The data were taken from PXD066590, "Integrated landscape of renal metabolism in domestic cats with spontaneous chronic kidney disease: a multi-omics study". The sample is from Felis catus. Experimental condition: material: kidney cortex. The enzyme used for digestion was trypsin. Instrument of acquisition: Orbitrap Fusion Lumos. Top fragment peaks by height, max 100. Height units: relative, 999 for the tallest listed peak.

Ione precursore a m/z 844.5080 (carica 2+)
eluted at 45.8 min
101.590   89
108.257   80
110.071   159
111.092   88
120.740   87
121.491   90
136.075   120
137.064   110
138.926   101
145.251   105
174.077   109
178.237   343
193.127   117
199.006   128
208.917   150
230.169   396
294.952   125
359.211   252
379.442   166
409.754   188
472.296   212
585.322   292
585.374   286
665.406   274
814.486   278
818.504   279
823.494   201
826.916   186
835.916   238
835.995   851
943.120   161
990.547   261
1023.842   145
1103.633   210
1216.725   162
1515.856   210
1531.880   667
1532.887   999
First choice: [TMT6plex]-ELIIGDRQTGK[TMT6plex], confident
Modifications: a TMT 6/10/11-plex tag on the N-terminus and a TMT 6/10/11-plex tag on K11; Monoisotopic mass: 1687.0034 Da; Matched intensity: 38%; Protein: ATP synthase subunit alpha (ATP5F1A, A0ABI7YD11)
Matched peaks: 230.169 is tag ion; 359.211 is b1; 409.754 is y5++; 472.296 is b2; 585.374 is b3; 665.406 is y10++; 818.504 is y5; 835.995 is precursor-NH3++; 990.547 is y7; 1103.633 is y8; 1216.725 is y9